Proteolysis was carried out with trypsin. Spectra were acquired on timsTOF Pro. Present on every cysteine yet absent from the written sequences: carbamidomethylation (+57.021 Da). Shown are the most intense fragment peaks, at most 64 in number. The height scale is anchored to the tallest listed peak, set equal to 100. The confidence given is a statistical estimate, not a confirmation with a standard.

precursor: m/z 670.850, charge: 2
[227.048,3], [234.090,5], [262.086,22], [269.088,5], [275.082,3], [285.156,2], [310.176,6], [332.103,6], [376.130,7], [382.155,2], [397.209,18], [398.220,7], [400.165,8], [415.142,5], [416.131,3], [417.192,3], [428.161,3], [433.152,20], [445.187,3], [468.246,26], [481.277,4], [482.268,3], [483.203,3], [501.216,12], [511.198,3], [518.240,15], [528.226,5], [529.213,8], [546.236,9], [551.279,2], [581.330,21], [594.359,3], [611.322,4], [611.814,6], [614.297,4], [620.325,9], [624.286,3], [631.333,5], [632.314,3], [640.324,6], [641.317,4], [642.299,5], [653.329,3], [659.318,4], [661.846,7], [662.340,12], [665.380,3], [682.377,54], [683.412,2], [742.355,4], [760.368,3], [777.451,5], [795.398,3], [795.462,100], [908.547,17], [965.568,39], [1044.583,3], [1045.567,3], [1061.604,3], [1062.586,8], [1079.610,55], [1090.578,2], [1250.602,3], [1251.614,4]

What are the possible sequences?
TCNGLLTLASYK
Conf.: 0.99

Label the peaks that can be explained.
234.090  a2
262.086  b2
275.082  int(CN)
285.156  int(NGL)
310.176  y2
332.103  int(CNG)
376.130  b3
397.209  y3
415.142  b4-H2O
433.152  b4
445.187  int(CNGL)
468.246  y4
518.240  a5
528.226  b5-H2O
529.213  b5-NH3
546.236  b5
581.330  y5
611.322  y11-H2O 2+
611.814  y11-NH3 2+
620.325  y11 2+
642.299  b6-NH3
659.318  b6
661.846  prec-H2O 2+
662.340  prec-NH3 2+
682.377  y6
742.355  b7-H2O
760.368  b7
777.451  y7-H2O
795.462  y7
908.547  y8
965.568  y9
1061.604  y10-H2O
1062.586  y10-NH3
1079.610  y10

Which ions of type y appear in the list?
y2, y3, y4, y5, y6, y7, y8, y9, y10 and y11.

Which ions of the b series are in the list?
b2, b3, b4, b5, b6 and b7.

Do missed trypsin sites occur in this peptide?
Count: 0.